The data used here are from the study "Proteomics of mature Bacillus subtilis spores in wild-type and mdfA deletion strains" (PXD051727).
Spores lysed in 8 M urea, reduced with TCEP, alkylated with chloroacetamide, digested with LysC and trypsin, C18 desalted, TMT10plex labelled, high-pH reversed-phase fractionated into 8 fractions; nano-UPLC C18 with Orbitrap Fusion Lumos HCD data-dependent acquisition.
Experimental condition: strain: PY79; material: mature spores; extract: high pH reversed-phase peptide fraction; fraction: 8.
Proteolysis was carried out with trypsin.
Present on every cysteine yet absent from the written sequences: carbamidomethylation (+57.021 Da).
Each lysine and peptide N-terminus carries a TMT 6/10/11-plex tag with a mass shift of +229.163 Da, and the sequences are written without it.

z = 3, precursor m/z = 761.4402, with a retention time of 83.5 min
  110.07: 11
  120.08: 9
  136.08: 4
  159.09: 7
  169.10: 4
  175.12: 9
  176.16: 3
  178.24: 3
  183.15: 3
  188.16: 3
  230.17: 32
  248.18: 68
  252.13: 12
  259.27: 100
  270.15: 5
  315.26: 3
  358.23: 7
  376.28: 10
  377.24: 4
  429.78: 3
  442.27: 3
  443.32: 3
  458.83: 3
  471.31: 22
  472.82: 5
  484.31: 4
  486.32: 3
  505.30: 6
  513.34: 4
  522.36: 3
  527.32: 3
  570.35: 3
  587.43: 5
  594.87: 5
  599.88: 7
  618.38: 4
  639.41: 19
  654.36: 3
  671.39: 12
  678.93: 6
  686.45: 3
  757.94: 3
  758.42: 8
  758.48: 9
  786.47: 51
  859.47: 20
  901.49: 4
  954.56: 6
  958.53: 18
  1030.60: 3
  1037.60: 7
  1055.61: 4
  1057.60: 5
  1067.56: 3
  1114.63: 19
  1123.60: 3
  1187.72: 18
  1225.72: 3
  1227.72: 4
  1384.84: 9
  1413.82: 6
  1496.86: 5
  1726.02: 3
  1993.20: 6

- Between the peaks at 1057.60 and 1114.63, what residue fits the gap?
  gap=57.03; residue=glycine (G); residue mass=57.02

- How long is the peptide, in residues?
  21 residues in total.

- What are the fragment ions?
  175.12 y1+ +R, 671.39 y7+, 758.42 y8+ +S, 859.47 y9+ +T, 958.53 y10+ +V, 1057.60 y11+ +V, 1114.63 y12+ +G, 1227.72 y13+ +I, 358.23 b1+ +Q, 471.31 b2+ +I, 639.41 b4+ +PA, 786.47 b5+ +F, 954.56 b7+ +PA, 1055.61 b8+ +T, 1225.72 b10+ +IG, 654.36 y7-NH3+, 1037.60 b8-H2O+, 443.32 a2+, 758.48 a5+, 252.13 PAT-H2O internal, 270.15 PAT internal, 120.08 immonium F, 230.17 whole tag

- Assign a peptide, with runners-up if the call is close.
  QIPAFPATIGVVTSPTGAAVR (prob. 99%)

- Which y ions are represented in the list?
  y1, y7, y8, y9, y10, y11, y12 and y13.

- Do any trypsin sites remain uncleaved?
  No, none.